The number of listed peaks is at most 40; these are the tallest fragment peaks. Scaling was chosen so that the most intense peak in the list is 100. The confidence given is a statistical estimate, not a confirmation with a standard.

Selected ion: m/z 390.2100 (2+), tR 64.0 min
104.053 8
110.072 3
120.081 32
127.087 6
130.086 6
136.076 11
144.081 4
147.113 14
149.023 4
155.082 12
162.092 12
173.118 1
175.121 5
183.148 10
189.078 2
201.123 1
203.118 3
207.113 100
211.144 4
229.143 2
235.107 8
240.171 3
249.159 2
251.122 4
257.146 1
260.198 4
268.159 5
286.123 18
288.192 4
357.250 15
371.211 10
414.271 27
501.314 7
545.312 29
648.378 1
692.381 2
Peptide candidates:
* SFMGPLK, very strong
Precursor error: +0.9 ppm
Backbone bonds with an ion: 6 of 6
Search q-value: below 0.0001
Precursor neutral mass: 778.405 Da
Order not fixed by the main ion series: none
Fragment matches:
104.053 8 immonium M
110.072 3 unassigned
120.081 32 immonium F
127.087 6 internal GP-CO
130.086 6 y(1)-NH3
136.076 11 unassigned
144.081 4 unassigned
147.113 14 y(1)
149.023 4 unassigned
155.082 12 internal GP
162.092 12 unassigned
173.118 1 unassigned
175.121 5 unassigned
183.148 10 internal PL-CO
189.078 2 unassigned
201.123 1 unassigned
203.118 3 unassigned
207.113 100 a(2)
211.144 4 internal PL
229.143 2 unassigned
235.107 8 b(2)
240.171 3 unassigned
249.159 2 unassigned
251.122 4 unassigned
257.146 1 unassigned
260.198 4 y(2)
268.159 5 unassigned
286.123 18 internal MGP
288.192 4 unassigned
357.250 15 y(3)
371.211 10 unassigned
414.271 27 y(4)
501.314 7 unassigned
545.312 29 y(5)
648.378 1 unassigned
692.381 2 y(6)

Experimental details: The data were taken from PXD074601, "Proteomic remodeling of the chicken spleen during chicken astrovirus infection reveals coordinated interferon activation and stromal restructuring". The sample material stems from Gallus gallus. Sample conditions: strain: specific-pathogen-free White Leghorn; material: spleen; time: 4 days post-infection. Protease used: trypsin. The mass spectrometer used for acquisition was Q Exactive.